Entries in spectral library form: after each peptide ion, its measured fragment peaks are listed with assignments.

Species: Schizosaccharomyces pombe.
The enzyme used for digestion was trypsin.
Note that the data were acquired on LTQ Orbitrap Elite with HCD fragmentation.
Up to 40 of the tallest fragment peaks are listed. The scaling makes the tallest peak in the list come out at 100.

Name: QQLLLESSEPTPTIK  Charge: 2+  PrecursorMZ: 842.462
146.0924 7
147.1129 5 y1
227.1759 3 int(LL)
239.1143 6 b2-H2O
240.0983 12 b2-NH3
257.1248 33 b2
260.1968 3 y2
325.1871 7
352.1983 8 b3-H2O
353.1818 47 b3-NH3
370.2086 26 b3
438.2720 11
458.2980 21 y4
465.2825 9 b4-H2O
466.2661 42 b4-NH3
483.2929 19 b4
578.3669 4 b5-H2O
579.3513 18 b5-NH3
596.3770 7 b5
656.3986 29 y6
707.4105 3 b6-H2O
708.3958 8 b6-NH3
725.4189 5 b6
767.4327 2 y7-H2O
785.4432 7 y7
795.4285 3 b7-NH3
812.4517 3 b7
824.4525 3
824.9499 7
833.4579 100 parent-H2O++
872.4731 17 y8
959.5049 46 y9
1010.5161 4 b9-H2O
1028.5295 3 b9
1070.5408 4 y10-H2O
1088.5479 56 y10
1201.6317 51 y11
1208.6166 2 b11-H2O
1314.7153 26 y12
1427.8010 23 y13
Estimated probability: 0.99

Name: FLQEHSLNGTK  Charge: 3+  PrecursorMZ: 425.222
120.0806 100 immonium F
129.1019 7 y1-H2O
130.0859 4 y1-NH3
131.1175 2
147.1125 6 y1
158.9640 8
171.1491 18
199.1441 6
230.1138 2 int(QE-CO)
233.1648 55 a2
242.1493 6 int(LQ)
258.1085 3 int(QE)
261.1597 11 b2
305.1821 3 y3
367.1731 3
378.7024 9 y7++
395.1675 3 int(QEH)
419.2221 8 y4
419.5475 3 parent-NH3+++
422.1483 3
434.2195 5 y8-H2O++
443.2234 7 y8++
489.2437 7
489.7354 9
498.2484 48 y9-H2O++
498.7425 65 y9-NH3++
507.2535 33 y9++
532.3080 5 y5
546.2785 5
554.7868 5 y10-H2O++
555.2841 5 y10-NH3++
563.7958 69 y10++
619.3411 15 y6
636.3003 3
651.2535 22
750.3207 4
756.3954 11 y7
757.4084 4
885.4427 9 y8
886.4348 3
Estimated probability: 0.99